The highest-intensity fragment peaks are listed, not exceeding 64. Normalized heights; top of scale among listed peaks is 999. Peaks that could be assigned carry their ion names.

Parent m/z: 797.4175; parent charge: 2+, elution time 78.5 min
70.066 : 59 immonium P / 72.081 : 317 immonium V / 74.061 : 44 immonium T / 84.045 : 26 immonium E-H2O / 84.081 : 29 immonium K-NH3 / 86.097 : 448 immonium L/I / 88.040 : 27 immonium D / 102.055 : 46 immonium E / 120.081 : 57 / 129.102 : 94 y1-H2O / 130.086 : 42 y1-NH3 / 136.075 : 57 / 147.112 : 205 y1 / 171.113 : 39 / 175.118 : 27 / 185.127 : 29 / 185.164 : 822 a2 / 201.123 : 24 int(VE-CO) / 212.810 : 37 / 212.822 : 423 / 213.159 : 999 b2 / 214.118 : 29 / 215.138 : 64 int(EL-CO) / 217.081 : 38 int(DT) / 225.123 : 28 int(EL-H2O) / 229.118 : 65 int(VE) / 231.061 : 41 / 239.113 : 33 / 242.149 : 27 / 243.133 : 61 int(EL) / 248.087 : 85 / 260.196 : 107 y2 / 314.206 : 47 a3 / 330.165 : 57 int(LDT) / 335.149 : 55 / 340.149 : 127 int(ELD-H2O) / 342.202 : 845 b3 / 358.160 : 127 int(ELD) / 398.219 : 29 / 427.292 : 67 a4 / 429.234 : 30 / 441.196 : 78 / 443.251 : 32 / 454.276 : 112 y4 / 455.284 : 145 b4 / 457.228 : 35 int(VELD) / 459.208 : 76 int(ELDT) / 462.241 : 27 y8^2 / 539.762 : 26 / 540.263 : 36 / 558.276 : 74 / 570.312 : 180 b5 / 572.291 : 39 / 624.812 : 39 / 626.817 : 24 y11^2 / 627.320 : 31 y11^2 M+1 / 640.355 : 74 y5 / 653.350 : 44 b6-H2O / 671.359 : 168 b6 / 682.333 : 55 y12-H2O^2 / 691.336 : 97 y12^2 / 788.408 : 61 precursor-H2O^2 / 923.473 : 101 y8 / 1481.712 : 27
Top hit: LVELDTPGEWGHIK
Certainty: near certain
Calculated mass: 1592.8199 Da | Precursor mass error: +0.4 ppm | Backbone bonds with an ion: 9 of 13 | Stretches of unproven order: L1-V2, P7-E9, G11-H12

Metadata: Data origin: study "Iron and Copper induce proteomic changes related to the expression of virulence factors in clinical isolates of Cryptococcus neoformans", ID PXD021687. Sample from Cryptococcus neoformans VNI. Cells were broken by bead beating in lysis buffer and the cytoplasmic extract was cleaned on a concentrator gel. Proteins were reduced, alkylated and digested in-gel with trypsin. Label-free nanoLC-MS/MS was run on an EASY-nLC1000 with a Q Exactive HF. The sample: strain: clinical isolate 2807 (VNI); material: cytoplasmic protein extract of yeast cells; medium: minimal medium. For digestion, trypsin was used. Data were collected on Q Exactive HF.